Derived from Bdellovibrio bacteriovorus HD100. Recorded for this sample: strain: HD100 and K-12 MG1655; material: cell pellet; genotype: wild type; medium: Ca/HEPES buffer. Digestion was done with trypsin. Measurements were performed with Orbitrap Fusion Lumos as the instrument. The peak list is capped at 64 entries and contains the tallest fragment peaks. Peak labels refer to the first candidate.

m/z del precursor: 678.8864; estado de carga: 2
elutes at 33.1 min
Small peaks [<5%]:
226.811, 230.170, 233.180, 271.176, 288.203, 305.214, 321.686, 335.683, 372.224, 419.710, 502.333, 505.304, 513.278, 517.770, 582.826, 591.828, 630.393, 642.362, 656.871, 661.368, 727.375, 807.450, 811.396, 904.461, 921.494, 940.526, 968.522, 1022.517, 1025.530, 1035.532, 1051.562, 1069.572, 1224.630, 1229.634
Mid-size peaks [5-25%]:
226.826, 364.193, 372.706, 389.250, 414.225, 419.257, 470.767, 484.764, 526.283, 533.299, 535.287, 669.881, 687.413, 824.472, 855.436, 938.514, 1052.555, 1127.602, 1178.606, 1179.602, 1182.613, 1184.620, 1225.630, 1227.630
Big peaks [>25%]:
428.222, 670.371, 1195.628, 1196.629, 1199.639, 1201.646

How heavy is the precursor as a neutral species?
Neutral mass: 1355.758 Da; formula: (m/z − 1.00728) × 2.

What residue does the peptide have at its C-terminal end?
The residue is arginine (R).

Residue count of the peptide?
Its length is 9 residues.

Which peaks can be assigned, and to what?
{"b5^2": 428.222, "b7-H2O^2": 526.283, "y7": 824.472, "y6": 687.413, "b6^2": 484.764, "y8": 938.514, "b1": 419.257, "b2": 533.299, "b4^2": 364.193, "parent-H2O^2": 669.881, "y3": 389.250, "b5": 855.436, "b7^2": 535.287, "b4": 727.375, "y4": 502.333, "b6": 968.522, "b7-H2O": 1051.562, "a3": 642.362, "y5": 630.393, "y8-NH3": 921.494, "cleaved tag": 305.214, "y2": 288.203, "b7": 1069.572, "y3-NH3": 372.224, "b5-NH3^2": 419.710, "b8-H2O^2": 582.826, "a6": 940.526, "y2-NH3": 271.176, "b8^2": 591.828, "y7-NH3": 807.450, "a2": 505.304}

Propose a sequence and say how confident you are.
(+304.21)-NNHGQITIR
Est. probability: 0.99

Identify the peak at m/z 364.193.
At m/z 364.193: b4^2, corresponding to the first 4 residues (NNHG), charge 2+.